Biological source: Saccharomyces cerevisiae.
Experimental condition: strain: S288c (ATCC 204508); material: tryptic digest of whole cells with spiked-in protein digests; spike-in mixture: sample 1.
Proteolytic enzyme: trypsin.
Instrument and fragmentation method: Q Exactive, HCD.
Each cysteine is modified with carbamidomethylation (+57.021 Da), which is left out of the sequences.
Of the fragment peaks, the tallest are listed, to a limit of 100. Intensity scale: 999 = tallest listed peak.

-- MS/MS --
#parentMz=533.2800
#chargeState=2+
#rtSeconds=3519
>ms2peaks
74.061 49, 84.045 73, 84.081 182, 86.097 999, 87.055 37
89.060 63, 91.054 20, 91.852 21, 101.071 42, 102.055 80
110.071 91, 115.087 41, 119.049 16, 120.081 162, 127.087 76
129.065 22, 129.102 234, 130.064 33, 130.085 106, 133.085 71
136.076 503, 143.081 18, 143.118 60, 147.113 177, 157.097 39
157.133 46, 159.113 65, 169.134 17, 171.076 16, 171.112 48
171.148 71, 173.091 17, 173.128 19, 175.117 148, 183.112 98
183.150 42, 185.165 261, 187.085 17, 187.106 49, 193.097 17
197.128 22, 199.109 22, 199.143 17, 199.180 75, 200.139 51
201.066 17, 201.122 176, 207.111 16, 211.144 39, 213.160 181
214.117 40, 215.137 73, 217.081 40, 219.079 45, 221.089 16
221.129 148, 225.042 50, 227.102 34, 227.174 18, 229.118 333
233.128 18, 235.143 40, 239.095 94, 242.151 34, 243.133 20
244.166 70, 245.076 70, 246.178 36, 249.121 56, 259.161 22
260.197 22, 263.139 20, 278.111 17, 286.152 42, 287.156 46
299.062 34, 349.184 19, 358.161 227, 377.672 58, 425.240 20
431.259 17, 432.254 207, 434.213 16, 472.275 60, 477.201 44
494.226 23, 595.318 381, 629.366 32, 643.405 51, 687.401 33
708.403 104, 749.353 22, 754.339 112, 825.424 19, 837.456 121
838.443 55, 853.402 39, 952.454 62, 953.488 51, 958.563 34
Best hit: LDEIYGSLR
Conf.: near certain, 99%
Elemental formula: C47H76N12O16
Bonds covered: 5 of 8
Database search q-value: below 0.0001
From protein: Conserved oligomeric Golgi complex subunit 2 (COG2, P53271)
Organism: Saccharomyces cerevisiae
Measured neutral mass: 1064.545 Da
Ions assigned:
mz,ion
84.045,immonium E-18
86.097,immonium L/I
102.055,immonium E
136.076,immonium Y
175.117,y1
201.122,a2
229.118,b2
358.161,b3
432.254,y4
595.318,y5
708.403,y6
837.456,y7